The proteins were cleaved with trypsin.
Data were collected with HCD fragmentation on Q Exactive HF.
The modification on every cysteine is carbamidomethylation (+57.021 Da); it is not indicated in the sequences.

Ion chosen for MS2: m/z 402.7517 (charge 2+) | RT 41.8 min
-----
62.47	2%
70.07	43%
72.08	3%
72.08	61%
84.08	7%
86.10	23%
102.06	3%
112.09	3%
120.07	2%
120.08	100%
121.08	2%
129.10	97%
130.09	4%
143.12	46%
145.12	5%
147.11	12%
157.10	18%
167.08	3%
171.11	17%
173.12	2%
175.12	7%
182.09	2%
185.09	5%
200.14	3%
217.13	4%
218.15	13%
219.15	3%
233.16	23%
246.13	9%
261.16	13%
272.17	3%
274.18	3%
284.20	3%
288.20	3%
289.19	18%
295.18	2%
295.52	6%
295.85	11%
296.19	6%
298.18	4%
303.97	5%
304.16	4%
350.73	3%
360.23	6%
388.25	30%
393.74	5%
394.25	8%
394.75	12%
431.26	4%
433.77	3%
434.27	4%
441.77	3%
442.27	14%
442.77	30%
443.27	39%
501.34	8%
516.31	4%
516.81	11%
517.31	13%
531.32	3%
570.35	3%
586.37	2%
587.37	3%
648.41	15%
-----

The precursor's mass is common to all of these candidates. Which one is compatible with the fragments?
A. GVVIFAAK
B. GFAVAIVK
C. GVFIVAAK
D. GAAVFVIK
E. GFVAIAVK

(C)
Matched b and y ions: 6 for A, 1 for B, 8 for C, 1 for D and 3 for E.

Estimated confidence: firm, 99%
Marked peaks: imm. F (120.08); a2 (129.10); imm. V (72.08); internal VA-CO (143.12); y4 (388.25); internal FI-CO (233.16); imm. L/I (86.10); y3 (289.19); b2 (157.10); internal VA (171.11); y6 (648.41); internal FI (261.16); y2 (218.15); y1 (147.11); y5 (501.34); imm. K-NH3 (84.08); internal VFI (360.23); p-H2O++ (393.74); b3 (304.16); internal FIVA (431.26); y1-NH3 (130.09); y2-H2O (200.14); internal IVA (284.20)